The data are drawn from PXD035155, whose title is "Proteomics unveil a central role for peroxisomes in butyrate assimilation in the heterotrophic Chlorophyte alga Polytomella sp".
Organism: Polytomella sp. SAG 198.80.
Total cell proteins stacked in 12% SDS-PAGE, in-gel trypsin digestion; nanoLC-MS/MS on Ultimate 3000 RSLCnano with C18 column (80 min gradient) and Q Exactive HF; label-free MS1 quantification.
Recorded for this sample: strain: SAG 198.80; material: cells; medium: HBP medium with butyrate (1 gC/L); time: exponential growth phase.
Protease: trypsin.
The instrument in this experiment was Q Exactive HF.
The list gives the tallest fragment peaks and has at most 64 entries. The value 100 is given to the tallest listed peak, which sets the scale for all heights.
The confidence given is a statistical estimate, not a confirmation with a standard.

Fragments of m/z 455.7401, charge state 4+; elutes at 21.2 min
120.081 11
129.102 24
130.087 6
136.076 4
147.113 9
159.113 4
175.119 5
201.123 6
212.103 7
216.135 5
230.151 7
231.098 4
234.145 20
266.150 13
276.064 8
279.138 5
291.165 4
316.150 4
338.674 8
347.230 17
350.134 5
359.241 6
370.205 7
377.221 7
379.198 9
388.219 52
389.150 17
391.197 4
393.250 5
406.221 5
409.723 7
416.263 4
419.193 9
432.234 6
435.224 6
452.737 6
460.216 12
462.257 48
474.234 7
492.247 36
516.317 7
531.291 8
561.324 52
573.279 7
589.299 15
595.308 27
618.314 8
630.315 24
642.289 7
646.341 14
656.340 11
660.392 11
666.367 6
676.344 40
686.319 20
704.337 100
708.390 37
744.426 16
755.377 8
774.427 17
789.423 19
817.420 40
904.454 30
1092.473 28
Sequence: VSDRTPFLC[Carbamidomethyl]DLKPSGK
Chance of being right: 98%
Could also be: none
Elemental formula: C79H130N22O25S
Calculated monoisotopic mass: 1818.9298 Da
Precursor error: +0.8 ppm
Intensity explained: 26%
From protein: dihydroxy-acid dehydratase (PPAR00522_LOCUS10829, A0A7S0YG48)
Residues: 340-355
Neutral mass: 1818.931 Da
Stretches of unproven order: V1-S2, D3-P6, F7-L8, D10-L11, S14-G15
Marked peaks: 120.08 [imm. F] | 129.10 [y1-18] | 130.09 [y1-17] | 147.11 [y1] | 159.11 [a2] | 291.17 [y3] | 370.21 [y4-18] | 388.22 [y4] | 389.15 [int(LC[Carbamidomethyl]D)] | 452.74 [y8^2] | 460.22 [int(SDRT)] | 516.32 [y5] | 656.34 [b6] | 744.43 [y7] | 817.42 [y14^2] | 904.45 [y8]